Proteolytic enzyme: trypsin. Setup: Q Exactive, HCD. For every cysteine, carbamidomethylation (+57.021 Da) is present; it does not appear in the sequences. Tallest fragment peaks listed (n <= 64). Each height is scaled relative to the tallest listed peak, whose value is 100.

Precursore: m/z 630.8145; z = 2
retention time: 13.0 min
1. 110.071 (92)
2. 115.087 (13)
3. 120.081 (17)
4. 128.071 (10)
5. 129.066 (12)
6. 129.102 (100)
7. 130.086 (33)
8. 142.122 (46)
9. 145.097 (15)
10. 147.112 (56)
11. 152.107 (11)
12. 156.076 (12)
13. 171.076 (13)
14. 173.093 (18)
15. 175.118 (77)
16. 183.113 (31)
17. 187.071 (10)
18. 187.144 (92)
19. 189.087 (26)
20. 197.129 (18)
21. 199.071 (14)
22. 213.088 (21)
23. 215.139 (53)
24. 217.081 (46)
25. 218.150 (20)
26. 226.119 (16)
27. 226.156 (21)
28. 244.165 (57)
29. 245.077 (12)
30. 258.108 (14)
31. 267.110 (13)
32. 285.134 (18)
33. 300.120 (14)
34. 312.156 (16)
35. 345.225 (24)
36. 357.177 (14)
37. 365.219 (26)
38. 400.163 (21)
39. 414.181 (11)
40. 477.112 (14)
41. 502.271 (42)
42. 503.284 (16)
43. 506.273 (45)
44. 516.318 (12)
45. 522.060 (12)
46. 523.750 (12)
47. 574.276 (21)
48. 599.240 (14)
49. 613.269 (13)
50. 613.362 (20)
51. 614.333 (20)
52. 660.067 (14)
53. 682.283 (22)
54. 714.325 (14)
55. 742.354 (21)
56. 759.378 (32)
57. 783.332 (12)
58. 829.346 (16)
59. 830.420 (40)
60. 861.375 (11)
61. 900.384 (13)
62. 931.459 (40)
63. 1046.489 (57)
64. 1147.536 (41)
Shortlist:
1. ITDTAQEHFAK, 99%
Chemical formula: C55H85N15O19; Precursor mass error: -0.1 ppm; Explained intensity: 58%; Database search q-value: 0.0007; Observed mass: 1259.614 Da
Interpreted peaks: imm(H) 110.071; imm(F) 120.081; y1-H2O 129.102; y1-NH3 130.086; int(TA-CO) 145.097; y1 147.112; int(TA) 173.093; a2 187.144; int(TD-CO) 189.087; b2-H2O 197.129; int(TD-H2O) 199.071; b2 215.139; int(TD) 217.081; y2 218.150; int(QE) 258.108; int(EH) 267.110; int(HF) 285.134; b3-H2O 312.156; y3 365.219; y4 502.271; y9^2 523.750; y10^2 574.276; y6-NH3 742.354; y6 759.378; y7 830.420; y8 931.459; y9 1046.489; y10 1147.536